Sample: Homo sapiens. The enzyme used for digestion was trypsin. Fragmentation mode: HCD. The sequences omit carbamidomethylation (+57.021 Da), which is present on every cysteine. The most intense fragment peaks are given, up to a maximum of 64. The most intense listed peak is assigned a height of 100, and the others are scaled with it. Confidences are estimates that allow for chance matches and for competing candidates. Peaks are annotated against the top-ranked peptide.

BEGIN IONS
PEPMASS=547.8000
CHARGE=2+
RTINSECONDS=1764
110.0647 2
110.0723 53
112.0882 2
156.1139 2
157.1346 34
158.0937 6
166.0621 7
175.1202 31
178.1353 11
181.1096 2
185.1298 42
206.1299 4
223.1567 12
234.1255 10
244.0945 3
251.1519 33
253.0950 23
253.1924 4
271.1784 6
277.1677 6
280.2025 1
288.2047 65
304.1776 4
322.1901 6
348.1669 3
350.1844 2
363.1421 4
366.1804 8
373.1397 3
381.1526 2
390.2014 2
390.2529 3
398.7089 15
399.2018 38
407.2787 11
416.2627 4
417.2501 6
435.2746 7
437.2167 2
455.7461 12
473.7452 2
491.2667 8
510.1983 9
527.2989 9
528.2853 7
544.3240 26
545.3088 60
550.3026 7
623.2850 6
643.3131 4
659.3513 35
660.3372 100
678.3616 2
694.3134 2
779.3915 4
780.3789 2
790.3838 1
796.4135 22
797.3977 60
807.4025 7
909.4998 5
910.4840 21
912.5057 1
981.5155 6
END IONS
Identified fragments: y1 (175.1202) | y2 (288.2047) | y3 (417.2501) | y4 (545.3088) | y5 (660.3372) | y6 (797.3977) | y6²⁺ (399.2018) | y7 (910.4840) | y7²⁺ (455.7461) | y8 (981.5155) | y8²⁺ (491.2667) | b2 (185.1298) | b4 (435.2746) | b5 (550.3026) | b6 (678.3616) | b7 (807.4025) | y1-NH3 (158.0937) | y2-NH3 (271.1784) | y4-H2O (527.2989) | y4-NH3 (528.2853) | y5-NH3 (643.3131) | y6-H2O (779.3915) | y6-H2O²⁺ (390.2014) | b3-H2O (280.2025) | b7-NH3 (790.3838) | a2 (157.1346) | a4 (407.2787) | int. LH-CO (223.1567) | int. DQ (244.0945) | int. LH (251.1519) | int. HD (253.0950) | int. ALH (322.1901) | int. LHD (366.1804) | int. DQQ[Deamidated] (373.1397) | int. HDQ (381.1526) | int. ALHD (437.2167) | int. HDQQ[Deamidated] (510.1983) | imm(H) (110.0723) | imm(R-NH3) (112.0882)
Assignment: LALHDQQ[Deamidated]LR, probability 90%
Elemental formula: C47H79N15O15
Monoisotopic mass: 1093.5880 Da
Share of listed intensity explained: 80%
Protein's organism: Homo sapiens
Measured neutral mass: 1093.585 Da